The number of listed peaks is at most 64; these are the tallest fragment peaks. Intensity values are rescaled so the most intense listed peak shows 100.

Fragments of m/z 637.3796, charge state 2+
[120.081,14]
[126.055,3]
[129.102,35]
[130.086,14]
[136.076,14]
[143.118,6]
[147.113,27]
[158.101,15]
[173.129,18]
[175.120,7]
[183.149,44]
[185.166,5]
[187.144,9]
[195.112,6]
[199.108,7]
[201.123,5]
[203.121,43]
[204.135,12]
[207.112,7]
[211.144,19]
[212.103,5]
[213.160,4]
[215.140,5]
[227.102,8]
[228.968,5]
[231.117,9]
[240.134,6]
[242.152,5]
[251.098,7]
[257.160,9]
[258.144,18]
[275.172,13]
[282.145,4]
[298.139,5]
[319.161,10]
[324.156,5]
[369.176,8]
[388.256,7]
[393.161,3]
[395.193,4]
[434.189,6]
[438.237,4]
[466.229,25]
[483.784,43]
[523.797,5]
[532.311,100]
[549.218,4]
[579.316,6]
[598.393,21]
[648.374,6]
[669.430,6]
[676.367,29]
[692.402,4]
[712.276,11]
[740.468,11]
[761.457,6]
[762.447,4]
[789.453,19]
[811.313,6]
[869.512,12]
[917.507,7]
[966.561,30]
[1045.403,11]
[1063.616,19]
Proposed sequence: PIPPEAAPILQK, confident, 99%
PTMs: none
Mass error: +0.4 ppm
Intensity explained: 66%
Backbone bonds with an ion: 9 of 11
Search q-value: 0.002
Peptide ends: one end was not made by the enzyme
Residues the ladder does not order: P1-I2, P8-I9
Assignments: 129.102 is y_1-H2O; 130.086 is y_1-NH3; 147.113 is y_1; 183.149 is a_2; 195.112 is int PP; 199.108 is int PE-CO; 211.144 is b_2; 227.102 is int PE; 240.134 is int AAP; 242.152 is int LQ; 257.160 is y_2-H2O; 258.144 is y_2-NH3; 275.172 is y_2; 298.139 is int PEA; 324.156 is int PPE; 369.176 is int PEAA; 388.256 is y_3; 395.193 is int PPEA; 466.229 is int PPEAA; 483.784 is y_9²⁺; 523.797 is y_10-NH3²⁺; 532.311 is y_10²⁺; 579.316 is int PEAAPI; 598.393 is y_5; 648.374 is a_7; 669.430 is y_6; 676.367 is b_7; 740.468 is y_7; 869.512 is y_8; 966.561 is y_9; 1063.616 is y_10

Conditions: Enzyme: trypsin. The measurements used Orbitrap Exploris 480 as the mass spectrometer and HCD for fragmentation.